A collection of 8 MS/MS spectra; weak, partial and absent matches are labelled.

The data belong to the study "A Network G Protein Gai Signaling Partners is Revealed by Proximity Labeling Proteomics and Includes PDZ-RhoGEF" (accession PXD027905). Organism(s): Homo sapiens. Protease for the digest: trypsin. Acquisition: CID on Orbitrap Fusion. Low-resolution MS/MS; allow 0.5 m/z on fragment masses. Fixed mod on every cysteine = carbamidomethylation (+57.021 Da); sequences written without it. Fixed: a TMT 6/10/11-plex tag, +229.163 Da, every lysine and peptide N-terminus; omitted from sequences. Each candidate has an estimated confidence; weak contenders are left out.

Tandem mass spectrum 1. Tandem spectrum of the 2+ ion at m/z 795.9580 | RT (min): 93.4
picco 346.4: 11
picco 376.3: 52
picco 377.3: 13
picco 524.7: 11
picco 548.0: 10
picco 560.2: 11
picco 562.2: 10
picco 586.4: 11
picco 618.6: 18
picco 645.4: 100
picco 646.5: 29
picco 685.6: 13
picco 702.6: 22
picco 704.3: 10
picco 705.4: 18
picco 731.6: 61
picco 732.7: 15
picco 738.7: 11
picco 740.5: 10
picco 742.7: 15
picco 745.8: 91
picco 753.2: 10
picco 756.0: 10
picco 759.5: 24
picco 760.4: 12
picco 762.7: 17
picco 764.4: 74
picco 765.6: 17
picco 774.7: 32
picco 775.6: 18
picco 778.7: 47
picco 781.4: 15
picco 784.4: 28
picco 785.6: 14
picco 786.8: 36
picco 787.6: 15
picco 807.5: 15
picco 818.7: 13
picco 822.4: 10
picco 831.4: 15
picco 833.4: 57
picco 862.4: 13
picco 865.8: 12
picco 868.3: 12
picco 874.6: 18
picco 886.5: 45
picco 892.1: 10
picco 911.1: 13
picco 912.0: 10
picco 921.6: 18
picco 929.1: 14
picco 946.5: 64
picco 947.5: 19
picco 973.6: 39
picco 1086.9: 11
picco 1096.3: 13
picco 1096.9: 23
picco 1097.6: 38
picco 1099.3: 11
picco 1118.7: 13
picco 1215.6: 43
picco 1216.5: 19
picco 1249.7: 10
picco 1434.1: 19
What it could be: {"SSTLSQLPGDK": "probable"}
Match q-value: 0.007
Order not shown by the fragments: S1-L4, P8-D10
Assigned peaks:
376.3  y1 or a2
645.4  y4
646.5  y4 13C
705.4  b5
740.5  y5-H2O
786.8  parent-H2O^2
833.4  b6
886.5  y6
946.5  b7
947.5  b7 13C
973.6  y7
1215.6  b10
1216.5  b10 13C

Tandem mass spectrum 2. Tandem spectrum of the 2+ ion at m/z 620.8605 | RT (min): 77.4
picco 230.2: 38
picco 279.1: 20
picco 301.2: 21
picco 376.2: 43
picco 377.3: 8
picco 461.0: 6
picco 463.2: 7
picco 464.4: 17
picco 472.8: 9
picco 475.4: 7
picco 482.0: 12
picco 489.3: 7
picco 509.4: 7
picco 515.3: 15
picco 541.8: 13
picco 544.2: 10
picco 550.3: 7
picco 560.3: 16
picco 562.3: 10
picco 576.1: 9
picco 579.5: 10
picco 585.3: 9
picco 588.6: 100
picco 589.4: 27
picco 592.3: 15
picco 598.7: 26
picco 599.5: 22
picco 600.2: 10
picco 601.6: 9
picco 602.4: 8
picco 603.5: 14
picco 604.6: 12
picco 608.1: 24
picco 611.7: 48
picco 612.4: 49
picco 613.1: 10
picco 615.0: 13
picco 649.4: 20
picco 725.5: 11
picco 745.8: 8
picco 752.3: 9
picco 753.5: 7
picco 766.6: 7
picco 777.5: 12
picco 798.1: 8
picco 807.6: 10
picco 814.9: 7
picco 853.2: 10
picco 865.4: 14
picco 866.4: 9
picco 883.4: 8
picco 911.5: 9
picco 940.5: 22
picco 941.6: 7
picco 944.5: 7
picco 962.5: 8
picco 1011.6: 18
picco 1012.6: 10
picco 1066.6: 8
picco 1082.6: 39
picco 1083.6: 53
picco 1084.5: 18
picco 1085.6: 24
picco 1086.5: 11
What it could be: unassigned

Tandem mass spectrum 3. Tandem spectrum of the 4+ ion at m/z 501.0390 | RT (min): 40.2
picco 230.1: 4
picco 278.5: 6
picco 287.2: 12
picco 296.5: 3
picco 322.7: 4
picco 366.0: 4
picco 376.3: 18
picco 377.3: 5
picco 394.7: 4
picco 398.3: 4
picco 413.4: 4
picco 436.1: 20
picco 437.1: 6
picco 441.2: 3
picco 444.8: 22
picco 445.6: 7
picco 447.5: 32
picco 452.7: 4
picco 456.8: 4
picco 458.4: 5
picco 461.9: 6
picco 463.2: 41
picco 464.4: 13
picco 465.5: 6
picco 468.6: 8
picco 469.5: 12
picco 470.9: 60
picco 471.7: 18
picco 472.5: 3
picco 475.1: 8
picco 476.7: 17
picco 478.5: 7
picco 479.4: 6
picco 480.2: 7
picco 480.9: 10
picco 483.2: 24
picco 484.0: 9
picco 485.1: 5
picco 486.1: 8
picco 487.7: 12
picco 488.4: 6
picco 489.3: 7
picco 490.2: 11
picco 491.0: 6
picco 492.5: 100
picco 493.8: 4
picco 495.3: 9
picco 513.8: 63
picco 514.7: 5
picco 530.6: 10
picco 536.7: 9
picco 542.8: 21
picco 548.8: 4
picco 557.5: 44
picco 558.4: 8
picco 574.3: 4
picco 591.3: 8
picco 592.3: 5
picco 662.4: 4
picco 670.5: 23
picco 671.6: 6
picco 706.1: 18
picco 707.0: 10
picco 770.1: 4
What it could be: {"KTNHSSPEAQSK": "probable"}
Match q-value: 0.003
Order not shown by the fragments: K1-S5, P7-E8
Assigned peaks:
376.3  y1
377.3  y1 13C
444.8  y6^2
447.5  b8^3
463.2  y2
464.4  y2 13C
488.4  y7^2
513.8  b5^2 or b10^3
542.8  b11^3
557.5  b6^2
662.4  y4
670.5  b8^2 or b2-H2O
706.1  b9^2

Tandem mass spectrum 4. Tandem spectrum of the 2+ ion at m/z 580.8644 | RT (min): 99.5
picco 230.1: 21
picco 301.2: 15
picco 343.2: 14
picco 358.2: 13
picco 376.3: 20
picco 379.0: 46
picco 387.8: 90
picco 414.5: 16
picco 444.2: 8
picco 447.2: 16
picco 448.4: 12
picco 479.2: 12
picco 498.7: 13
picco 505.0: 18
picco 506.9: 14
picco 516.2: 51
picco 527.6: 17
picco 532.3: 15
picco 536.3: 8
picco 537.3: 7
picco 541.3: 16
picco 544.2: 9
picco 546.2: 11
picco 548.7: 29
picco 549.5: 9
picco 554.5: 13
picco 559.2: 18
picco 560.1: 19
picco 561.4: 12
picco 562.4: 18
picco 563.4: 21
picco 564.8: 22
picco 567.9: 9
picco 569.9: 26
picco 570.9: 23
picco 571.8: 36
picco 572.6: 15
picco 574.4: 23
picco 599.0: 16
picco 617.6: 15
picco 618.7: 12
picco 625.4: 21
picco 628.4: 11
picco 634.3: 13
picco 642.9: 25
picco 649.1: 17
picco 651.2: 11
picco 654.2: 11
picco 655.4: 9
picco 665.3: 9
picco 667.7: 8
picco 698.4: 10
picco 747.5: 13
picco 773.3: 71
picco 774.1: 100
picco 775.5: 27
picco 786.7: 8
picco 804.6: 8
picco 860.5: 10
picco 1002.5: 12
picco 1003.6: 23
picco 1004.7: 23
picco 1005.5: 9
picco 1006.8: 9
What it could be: {"ALLTTGSLR": "uncertain"}
Assigned peaks:
301.2  b1
358.2  y3-NH3
414.5  b2
527.6  b3
571.8  parent-H2O^2
628.4  b4
634.3  y6
747.5  y7
786.7  b6
860.5  y8

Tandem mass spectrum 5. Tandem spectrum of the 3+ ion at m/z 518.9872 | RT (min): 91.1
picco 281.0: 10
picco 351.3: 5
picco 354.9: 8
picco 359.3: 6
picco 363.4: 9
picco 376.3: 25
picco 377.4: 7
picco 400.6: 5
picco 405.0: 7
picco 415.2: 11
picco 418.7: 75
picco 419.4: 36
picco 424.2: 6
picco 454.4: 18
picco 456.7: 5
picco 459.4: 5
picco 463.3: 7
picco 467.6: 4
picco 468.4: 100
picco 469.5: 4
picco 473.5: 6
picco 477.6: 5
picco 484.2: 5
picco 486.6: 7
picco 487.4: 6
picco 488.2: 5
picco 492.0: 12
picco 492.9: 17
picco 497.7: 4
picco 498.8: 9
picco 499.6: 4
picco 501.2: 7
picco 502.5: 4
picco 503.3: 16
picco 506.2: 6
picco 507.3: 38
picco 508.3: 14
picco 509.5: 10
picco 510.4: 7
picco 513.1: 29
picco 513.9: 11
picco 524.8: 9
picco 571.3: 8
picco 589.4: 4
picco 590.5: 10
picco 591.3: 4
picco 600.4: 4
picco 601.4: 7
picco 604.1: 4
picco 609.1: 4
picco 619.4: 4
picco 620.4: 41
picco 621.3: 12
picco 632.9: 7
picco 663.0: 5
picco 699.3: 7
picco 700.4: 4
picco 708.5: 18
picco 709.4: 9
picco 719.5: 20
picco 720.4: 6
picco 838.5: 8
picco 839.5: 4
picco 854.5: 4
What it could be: {"IVEHQVLMK": "favoured"}
Assigned peaks:
359.3  y1-NH3
376.3  y1
377.4  y1 13C
418.7  b5^2
468.4  b6^2
492.9  y6^2
507.3  y2
508.3  y2 13C
513.1  parent-H2O^3
524.8  b7^2
571.3  b3
590.5  b8^2
620.4  y3
621.3  y3 13C
708.5  b4
709.4  b4 13C
719.5  y4
720.4  y4 13C

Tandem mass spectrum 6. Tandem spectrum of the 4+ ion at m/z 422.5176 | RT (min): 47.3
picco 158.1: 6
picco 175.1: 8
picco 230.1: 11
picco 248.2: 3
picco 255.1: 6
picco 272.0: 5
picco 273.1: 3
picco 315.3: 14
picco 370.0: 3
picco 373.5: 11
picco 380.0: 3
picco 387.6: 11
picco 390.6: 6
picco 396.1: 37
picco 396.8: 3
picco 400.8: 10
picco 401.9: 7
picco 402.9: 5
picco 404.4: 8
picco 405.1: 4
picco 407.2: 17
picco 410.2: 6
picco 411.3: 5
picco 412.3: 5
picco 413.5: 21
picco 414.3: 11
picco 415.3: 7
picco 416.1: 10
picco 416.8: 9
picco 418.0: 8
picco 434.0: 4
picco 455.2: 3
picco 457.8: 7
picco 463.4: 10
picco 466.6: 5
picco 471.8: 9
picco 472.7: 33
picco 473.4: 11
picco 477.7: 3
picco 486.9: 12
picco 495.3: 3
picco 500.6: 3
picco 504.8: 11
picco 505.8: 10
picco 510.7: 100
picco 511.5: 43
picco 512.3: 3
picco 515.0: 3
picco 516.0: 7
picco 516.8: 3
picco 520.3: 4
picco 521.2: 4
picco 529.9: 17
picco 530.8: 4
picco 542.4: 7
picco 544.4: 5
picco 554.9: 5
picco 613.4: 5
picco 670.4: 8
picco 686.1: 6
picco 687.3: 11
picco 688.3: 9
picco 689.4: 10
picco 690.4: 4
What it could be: {"SAKPSEKPR": "favoured"}
Assigned peaks:
175.1  y1
315.3  y3^2 or y6^3
373.5  b3^2
471.8  y6^2
472.7  b7^3
529.9  b6^2

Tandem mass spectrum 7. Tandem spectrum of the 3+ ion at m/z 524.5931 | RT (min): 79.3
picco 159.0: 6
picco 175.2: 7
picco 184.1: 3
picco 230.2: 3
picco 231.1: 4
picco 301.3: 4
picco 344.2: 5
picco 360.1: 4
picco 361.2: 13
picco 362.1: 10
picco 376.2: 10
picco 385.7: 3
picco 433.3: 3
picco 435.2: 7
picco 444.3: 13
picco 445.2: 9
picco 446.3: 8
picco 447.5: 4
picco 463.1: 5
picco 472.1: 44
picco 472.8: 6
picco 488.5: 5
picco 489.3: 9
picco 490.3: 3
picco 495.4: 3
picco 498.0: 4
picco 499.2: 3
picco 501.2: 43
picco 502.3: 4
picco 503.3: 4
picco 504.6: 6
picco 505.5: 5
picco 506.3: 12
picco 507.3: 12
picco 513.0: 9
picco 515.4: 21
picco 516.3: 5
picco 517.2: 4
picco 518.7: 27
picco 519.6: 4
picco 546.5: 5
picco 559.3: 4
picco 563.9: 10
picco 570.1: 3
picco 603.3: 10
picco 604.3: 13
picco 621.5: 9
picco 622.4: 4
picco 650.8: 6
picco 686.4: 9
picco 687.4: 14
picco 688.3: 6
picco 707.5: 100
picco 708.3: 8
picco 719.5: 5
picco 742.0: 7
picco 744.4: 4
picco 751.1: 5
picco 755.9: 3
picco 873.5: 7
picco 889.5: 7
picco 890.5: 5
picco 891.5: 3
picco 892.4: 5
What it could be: unknown

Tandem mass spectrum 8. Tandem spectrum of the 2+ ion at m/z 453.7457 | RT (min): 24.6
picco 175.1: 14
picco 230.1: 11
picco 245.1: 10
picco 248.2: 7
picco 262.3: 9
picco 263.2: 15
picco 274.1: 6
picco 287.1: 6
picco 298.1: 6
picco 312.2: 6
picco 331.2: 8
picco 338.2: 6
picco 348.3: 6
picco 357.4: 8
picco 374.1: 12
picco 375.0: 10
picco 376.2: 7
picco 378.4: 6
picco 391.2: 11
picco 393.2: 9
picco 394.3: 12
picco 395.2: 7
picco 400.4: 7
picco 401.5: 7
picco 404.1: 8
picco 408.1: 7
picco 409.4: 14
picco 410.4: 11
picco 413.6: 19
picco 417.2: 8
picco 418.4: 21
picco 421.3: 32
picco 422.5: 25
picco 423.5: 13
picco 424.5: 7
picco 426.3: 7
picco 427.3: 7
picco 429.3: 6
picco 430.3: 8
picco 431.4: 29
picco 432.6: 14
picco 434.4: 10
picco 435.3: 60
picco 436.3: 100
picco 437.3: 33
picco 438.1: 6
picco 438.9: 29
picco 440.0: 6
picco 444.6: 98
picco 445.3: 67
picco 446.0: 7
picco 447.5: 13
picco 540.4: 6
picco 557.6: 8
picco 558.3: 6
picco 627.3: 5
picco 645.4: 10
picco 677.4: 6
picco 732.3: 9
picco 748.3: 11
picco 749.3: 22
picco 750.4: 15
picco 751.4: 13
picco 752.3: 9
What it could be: {"GSPSSSR": "favoured"}
Assigned peaks:
175.1  y1
245.1  y2-NH3
262.3  y2
287.1  b1
331.2  y3-H2O
374.1  b2
436.3  y4
437.3  y4 13C
444.6  parent-H2O^2
558.3  b4
627.3  b5-H2O
645.4  b5
732.3  b6